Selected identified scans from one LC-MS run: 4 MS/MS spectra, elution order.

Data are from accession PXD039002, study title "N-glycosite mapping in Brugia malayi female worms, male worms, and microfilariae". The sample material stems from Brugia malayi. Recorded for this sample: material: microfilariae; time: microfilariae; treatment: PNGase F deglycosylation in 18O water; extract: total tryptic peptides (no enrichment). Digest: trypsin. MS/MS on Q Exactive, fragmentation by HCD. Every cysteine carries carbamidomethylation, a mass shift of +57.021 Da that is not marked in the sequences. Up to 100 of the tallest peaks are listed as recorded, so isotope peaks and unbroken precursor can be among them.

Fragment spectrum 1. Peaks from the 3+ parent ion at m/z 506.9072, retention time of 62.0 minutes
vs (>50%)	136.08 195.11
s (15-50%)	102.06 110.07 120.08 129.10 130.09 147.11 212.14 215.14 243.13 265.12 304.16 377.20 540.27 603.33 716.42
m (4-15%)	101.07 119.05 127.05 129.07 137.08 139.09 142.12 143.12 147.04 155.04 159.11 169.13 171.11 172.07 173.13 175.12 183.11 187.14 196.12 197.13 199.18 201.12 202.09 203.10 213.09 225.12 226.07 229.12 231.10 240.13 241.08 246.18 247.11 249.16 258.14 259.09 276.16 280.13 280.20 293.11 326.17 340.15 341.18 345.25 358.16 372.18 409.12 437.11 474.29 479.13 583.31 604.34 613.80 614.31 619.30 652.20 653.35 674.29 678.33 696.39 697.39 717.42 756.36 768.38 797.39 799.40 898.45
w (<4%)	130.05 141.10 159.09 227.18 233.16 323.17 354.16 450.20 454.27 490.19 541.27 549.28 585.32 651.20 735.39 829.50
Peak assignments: immonium E 102.06 | immonium H 110.07 | immonium Y 136.08 | immonium Y 13C 137.08 | y1 175.12 | a2 265.12 | b2 293.11 | y2 304.16 | int(ELD-H2O) 340.15 | int(EEL-H2O) 354.16 | int(ELD) 358.16 | int(EEL) 372.18 | y9 2+ 549.28 | y10 2+ 613.80 | y10 2+ 13C 614.31 | y5 619.30 | y11 2+ 678.33 | y6 756.36
Top candidate: YEELDIHSLDER, 99%
Modifications: none
Elemental formula: C65H99N17O25
Monoisotopic mass: 1517.6998 Da
Mass error: -0.0 ppm
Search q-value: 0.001
Source protein: Bm2165 (Bm2165, A0A1P6BTB7)
Protein positions: 179-190
Precursor neutral mass: 1517.700 Da
Order not shown by the fragments: L4-I6, S8-D10

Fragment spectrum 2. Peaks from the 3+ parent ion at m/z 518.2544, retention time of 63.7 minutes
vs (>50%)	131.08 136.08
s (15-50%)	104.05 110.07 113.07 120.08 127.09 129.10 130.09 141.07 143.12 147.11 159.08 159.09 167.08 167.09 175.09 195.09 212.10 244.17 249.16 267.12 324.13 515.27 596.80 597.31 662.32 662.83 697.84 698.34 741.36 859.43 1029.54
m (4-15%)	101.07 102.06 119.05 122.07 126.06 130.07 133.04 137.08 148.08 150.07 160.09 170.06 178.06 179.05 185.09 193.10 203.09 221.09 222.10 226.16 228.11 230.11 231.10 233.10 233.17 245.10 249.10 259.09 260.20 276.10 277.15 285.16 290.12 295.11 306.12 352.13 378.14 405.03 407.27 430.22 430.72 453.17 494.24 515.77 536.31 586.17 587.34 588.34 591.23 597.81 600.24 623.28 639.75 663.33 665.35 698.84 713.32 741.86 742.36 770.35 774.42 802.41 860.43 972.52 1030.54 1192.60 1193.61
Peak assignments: immonium E 102.06 | immonium M 104.05 | immonium H 110.07 | immonium F 120.08 | y1-H2O 129.10 | y1-NH3 130.09 | a2 131.08 | immonium Y 136.08 | immonium Y 13C 137.08 | b2-H2O 141.07 | y1 147.11 | b2 159.08 | int(GH-CO) 167.09 | int(AM-CO) 175.09 | int(YG-CO) 193.10 | int(GH) 195.09 | int(AM) 203.09 | b3-H2O 212.10 | int(YG) 221.09 | b3 230.11 | int(EE-CO) 231.10 | int(EE) 259.09 | y2 260.20 | int(MY-CO) 267.12 | int(SAM) 290.12 | int(MY) 295.11 | int(GHE-H2O) 306.12 | int(GHE) 324.13 | int(MYG) 352.13 | y3 407.27 | y7 2+ 430.22 | y7 2+ 13C 430.72 | int(GHEE) 453.17 | y9 2+ 515.27 | y9 2+ 13C 515.77 | y4 536.31 | y10 2+ 596.80 | y10 2+ 13C 597.31 | y10 2+ 13C2 597.81 | y11 2+ 662.32 | y11 2+ 13C 662.83 | y11 2+ 13C2 663.33 | y5 665.35 | y12 2+ 697.84 | y12 2+ 13C 698.34 | y12 2+ 13C2 698.84 | y13 2+ 741.36 | y13 2+ 13C 741.86 | y13 2+ 13C2 742.36 | y6 802.41 | y7 859.43 | y7 13C 860.43 | y8 972.52 | y9 1029.54 | y9 13C 1030.54 | y10 1192.60 | y10 13C 1193.61
Top candidate: ASAMYGIGHEEFLK, 99%
Modifications: none
Elemental formula: C70H105N17O21S
Monoisotopic mass: 1551.7392 Da
Mass error: +1.4 ppm
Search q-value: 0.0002
Precursor neutral mass: 1551.741 Da
Order not shown by the fragments: none

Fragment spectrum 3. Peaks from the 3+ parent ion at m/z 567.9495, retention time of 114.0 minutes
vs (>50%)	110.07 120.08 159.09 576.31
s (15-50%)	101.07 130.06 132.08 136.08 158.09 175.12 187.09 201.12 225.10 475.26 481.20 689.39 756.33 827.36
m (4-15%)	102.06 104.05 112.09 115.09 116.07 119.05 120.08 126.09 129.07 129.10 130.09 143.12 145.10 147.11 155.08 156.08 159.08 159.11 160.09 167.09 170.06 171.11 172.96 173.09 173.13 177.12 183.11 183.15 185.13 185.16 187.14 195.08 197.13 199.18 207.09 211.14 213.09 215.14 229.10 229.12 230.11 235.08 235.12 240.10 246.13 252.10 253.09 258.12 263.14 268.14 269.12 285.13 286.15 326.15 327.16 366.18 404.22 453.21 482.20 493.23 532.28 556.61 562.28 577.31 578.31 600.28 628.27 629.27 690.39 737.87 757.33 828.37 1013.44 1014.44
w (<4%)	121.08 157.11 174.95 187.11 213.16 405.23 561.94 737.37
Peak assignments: immonium Q 101.07 | immonium H 110.07 | immonium R-NH3 112.09 | immonium F 120.08 | immonium F 13C 121.08 | int(TA-CO) 145.10 | int(TA-H2O) 155.08 | y1-H2O 157.11 | y1-NH3 158.09 | immonium W 159.09 | immonium W 13C 160.09 | int(TA) 173.09 | y1 175.12 | int(LT-CO) 187.14 | int(LT-H2O) 197.13 | a2 201.12 | int(LT) 215.14 | int(DH-CO) 225.10 | b2 229.12 | int(TQ) 230.11 | int(DH) 253.09 | int(AW) 258.12 | int(HF) 285.13 | y2-NH3 286.15 | int(LDH) 366.18 | y3 404.22 | y3 13C 405.23 | a4 453.21 | y4 475.26 | b4 481.20 | b4 13C 482.20 | precursor-H2O 3+ 561.94 | precursor-NH3 3+ 562.28 | y5 576.31 | y5 13C 577.31 | y5 13C2 578.31 | a5 600.28 | b5 628.27 | b5 13C 629.27 | y6 689.39 | y6 13C 690.39 | y12 2+ 737.37 | y12 2+ 13C 737.87 | b6 756.33 | b6 13C 757.33 | b7 827.36 | b7 13C 828.37 | b8 1013.44 | b8 13C 1014.44
Top candidate: DLDHFQAWLTATQR, 99%
Modifications: none
Elemental formula: C76H112N22O23
Monoisotopic mass: 1700.8271 Da
Mass error: -0.2 ppm
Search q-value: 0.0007
Precursor neutral mass: 1700.827 Da
Order not shown by the fragments: D1-L2, D3-H4, T12-Q13

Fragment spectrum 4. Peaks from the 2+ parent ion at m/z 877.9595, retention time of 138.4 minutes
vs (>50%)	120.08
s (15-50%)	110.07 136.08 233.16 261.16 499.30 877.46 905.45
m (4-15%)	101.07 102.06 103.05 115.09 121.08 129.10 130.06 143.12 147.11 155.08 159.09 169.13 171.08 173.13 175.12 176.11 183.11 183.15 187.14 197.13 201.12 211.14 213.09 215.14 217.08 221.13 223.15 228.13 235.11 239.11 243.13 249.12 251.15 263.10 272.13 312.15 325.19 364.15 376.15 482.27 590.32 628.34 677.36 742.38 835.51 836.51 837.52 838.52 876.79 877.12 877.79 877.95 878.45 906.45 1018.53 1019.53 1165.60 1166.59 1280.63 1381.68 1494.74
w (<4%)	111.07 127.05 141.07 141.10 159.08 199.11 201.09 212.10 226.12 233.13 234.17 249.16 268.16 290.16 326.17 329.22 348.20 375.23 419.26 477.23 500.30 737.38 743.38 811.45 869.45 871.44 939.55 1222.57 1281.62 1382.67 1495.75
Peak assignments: immonium E 102.06 | immonium F 120.08 | immonium F 13C 121.08 | immonium Y 136.08 | y1 175.12 | int(PL-CO) 183.15 | int(LT-CO) 187.14 | int(LT-H2O) 197.13 | int(PL) 211.14 | int(LT) 215.14 | int(TD) 217.08 | int(LN) 228.13 | a2 233.16 | a2 13C 234.17 | int(DF-CO) 235.11 | b2 261.16 | int(DF) 263.10 | y2-NH3 272.13 | int(PLN) 325.19 | int(TDF) 364.15 | int(LTDF) 477.23 | y4-NH3 482.27 | y4 499.30 | y4 13C 500.30 | b5 590.32 | y5 628.34 | b6 737.38 | y6 742.38 | y6 13C 743.38 | precursor 2+ 877.95 | y7 905.45 | y7 13C 906.45 | y8 1018.53 | y8 13C 1019.53 | y9 1165.60 | y9 13C 1166.59 | y10 1280.63 | y10 13C 1281.62 | y11 1381.68 | y12 1494.74 | y12 13C 1495.75
Top candidate: FLLTDFLYNEPLNR, 99%
Modifications: none
Elemental formula: C83H123N19O23
Monoisotopic mass: 1753.9039 Da
Mass error: +0.3 ppm
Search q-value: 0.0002
Precursor neutral mass: 1753.904 Da
Order not shown by the fragments: F1-L2, P11-N13